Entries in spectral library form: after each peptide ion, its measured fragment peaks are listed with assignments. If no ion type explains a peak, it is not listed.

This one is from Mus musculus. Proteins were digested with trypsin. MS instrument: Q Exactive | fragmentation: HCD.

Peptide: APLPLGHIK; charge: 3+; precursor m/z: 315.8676
70.066	86	immonium P
84.081	14	immonium K-NH3
86.097	100	immonium L/I
110.072	6	immonium H
129.102	14	y(1)-H2O
130.086	11	y(1)-NH3
141.102	11	a(2)
147.113	16	y(1)
169.097	9	b(2)
183.149	49	PL-CO internal
195.087	4	GH internal
211.144	15	PL internal
260.197	4	y(2)
292.188	11	y(8) 3+
308.172	7	LGH internal
332.710	35	y(6) 2+
405.224	7	PLGH internal
421.257	5	LGHI internal
454.276	14	y(4)
518.310	5	PLGHI internal
567.357	9	y(5)
664.417	11	y(6)
P(correct): 99%

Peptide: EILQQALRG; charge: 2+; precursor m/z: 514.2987
84.045	11	immonium E-H2O
86.097	100	immonium L/I
101.071	12	immonium Q
102.055	5	a(1)
199.180	15	IL-CO internal
215.139	66	a(2)
225.123	10	b(2)-H2O
227.175	8	IL internal
232.140	13	y(2)
242.150	18	LQ internal
243.133	26	b(2)
338.207	7	b(3)-H2O
345.224	9	y(3)
384.721	4	y(7)-NH3 2+
416.262	22	y(4)
527.296	4	y(5)-NH3
544.320	42	y(5)
655.352	14	y(6)-NH3
672.378	32	y(6)
785.461	26	y(7)
P(correct): 99%